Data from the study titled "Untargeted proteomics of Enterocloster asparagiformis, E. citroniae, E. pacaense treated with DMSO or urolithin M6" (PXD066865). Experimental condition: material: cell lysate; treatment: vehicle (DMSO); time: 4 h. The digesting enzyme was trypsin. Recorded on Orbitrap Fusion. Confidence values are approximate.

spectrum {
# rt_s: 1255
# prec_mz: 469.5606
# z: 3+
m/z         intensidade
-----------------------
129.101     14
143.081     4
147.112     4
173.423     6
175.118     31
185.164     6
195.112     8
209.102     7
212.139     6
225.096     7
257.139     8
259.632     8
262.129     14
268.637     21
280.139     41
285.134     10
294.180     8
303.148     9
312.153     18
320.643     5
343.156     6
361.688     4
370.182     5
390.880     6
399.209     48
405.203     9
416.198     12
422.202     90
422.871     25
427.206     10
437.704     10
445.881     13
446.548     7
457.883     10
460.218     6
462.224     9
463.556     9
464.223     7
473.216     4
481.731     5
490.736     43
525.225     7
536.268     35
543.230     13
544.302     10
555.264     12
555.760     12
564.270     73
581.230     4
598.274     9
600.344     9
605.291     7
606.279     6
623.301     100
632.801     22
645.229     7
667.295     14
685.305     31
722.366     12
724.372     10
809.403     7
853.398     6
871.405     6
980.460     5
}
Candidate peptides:
1. AAHFGNSVSHSHR 99%
Molecular formula: C59H87N23O18
Calculated monoisotopic mass: 1405.6599 Da
Precursor mass error: +0.0 ppm
Explained intensity: 79%
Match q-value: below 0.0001
Protein match: Large ribosomal subunit protein bL28 (rpmB, C0D0L9)
Residues: 10-22
Organism: [Clostridium] asparagiforme
Fragment ions: 175.12 y1, 399.21 y3, 536.27 y4, 268.64 y4++, 623.30 y5, 312.15 y5++, 722.37 y6, 361.69 y6++, 809.40 y7, 405.20 y7++, 462.22 y8++, 980.46 y9, 490.74 y9++, 564.27 y10++, 632.80 y11++, 422.20 y11+++, 445.88 y12+++, 143.08 b2, 280.14 b3, 427.21 b4, 598.27 b6, 685.31 b7, 343.16 b7++, 871.41 b9, 259.63 y4-H2O++, 605.29 y5-H2O, 606.28 y5-NH3, 303.15 y5-H2O++, 481.73 y9-H2O++, 555.26 y10-H2O++, 555.76 y10-NH3++, 262.13 b3-H2O, 667.30 b7-H2O, 853.40 b9-H2O, 463.56 p-H2O+++, 209.10 AH internal, 225.10 SH internal, 257.14 HF-CO internal, 285.13 HF internal